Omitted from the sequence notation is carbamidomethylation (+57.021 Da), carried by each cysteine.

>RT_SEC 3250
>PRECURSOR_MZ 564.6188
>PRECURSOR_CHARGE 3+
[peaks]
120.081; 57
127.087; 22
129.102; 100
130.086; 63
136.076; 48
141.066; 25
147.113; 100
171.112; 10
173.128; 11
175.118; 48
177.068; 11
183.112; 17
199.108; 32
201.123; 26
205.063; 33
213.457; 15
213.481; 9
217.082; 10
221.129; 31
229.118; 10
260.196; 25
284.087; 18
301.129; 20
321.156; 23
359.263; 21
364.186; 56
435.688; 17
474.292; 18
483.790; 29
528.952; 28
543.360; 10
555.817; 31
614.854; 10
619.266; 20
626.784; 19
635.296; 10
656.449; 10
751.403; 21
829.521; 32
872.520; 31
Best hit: unassigned

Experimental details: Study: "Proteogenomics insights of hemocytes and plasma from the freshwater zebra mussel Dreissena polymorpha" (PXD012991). Species of origin: Dreissena polymorpha. The peptides come from proteins digested with trypsin. The data come from Q Exactive.